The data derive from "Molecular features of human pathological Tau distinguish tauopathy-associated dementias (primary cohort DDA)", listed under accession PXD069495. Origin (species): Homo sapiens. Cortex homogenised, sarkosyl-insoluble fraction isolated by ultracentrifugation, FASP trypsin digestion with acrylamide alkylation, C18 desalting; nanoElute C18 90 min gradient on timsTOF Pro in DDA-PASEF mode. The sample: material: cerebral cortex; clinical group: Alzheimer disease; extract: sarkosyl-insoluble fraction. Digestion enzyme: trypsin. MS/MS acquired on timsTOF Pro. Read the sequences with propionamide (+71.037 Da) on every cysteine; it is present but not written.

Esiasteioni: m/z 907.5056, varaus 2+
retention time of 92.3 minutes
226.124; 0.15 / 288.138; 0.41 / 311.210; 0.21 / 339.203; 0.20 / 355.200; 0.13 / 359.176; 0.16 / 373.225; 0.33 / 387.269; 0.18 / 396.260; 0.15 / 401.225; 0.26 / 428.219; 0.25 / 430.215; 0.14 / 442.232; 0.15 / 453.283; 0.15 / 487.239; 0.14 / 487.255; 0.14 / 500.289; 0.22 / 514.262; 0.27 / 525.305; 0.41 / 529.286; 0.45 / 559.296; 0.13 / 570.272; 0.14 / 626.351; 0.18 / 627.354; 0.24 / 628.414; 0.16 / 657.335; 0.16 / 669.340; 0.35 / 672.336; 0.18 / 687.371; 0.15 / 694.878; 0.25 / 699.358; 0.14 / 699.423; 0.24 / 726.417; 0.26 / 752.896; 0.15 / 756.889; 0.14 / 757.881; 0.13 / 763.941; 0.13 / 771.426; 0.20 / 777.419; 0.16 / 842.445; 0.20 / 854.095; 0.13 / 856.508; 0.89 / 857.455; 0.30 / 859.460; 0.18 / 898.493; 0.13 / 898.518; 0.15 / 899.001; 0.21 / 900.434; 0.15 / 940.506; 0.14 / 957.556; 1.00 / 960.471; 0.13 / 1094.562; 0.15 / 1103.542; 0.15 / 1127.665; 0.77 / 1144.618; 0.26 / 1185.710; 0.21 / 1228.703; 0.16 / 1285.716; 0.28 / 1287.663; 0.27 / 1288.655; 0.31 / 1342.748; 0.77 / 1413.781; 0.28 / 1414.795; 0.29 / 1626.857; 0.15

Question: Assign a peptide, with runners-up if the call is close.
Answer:
  VGMIAGGTGITPMLQVIR: 99%

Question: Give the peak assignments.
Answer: b(3) 288.138, a(4) 373.225, y(3) 387.269, b(4) 401.225, b(6) 529.286, y(5) 628.414, b(8)-H2O 669.340, y(15)^2 763.941, y(7) 856.508, b(10) 857.455, prec-H2O^2 898.493, prec-NH3^2 899.001, b(11)-H2O 940.506, y(8) 957.556, y(10) 1127.665, y(11) 1228.703, y(12) 1285.716, y(13) 1342.748, y(14) 1413.781, y(14) iso1 1414.795

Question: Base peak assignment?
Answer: The ion observed at m/z 957.556 is y(8). It represents the last 8 residues (TPMLQVIR), charge 1+.